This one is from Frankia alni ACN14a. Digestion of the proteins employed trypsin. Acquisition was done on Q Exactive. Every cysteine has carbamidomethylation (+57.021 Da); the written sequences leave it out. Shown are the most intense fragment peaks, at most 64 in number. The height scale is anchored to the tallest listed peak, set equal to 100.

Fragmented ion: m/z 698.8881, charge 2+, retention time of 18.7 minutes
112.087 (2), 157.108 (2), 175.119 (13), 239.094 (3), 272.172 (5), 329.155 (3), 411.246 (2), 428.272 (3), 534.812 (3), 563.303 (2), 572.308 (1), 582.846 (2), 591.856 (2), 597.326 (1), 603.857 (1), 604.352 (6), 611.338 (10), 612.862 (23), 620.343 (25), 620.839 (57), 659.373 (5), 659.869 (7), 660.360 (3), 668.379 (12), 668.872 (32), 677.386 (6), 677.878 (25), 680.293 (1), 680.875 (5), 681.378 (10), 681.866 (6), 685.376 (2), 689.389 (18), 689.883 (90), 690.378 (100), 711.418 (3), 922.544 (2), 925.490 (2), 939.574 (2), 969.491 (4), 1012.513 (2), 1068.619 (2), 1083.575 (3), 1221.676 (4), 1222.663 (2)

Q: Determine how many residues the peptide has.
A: It has 12 residues.

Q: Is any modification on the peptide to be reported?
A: Modifications to report: none.

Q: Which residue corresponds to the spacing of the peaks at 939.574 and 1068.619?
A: The observed gap, 129.045, agrees with the residue mass of glutamate (E), 129.043.

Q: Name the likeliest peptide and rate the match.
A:
  GDREVLVAERPR (confidence 99%)

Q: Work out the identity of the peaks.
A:
690.378 → p-NH3^2+
689.883 → p-H2O^2+
612.862 → y10^2+
175.119 → y1
604.352 → y10-NH3^2+
272.172 → y2
969.491 → b9
534.812 → y9^2+
428.272 → y3
329.155 → b3
922.544 → y8-NH3
112.087 → imm. R-NH3
157.108 → y1-H2O
411.246 → y3-NH3
563.303 → b10^2+
1068.619 → y9
939.574 → y8
1222.663 → b11
603.857 → y10-H2O^2+

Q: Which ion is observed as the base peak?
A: m/z 690.378 represents p-NH3^2+, namely the whole peptide after loss of ammonia.

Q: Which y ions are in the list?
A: y1, y2, y3, y8, y9 and y10.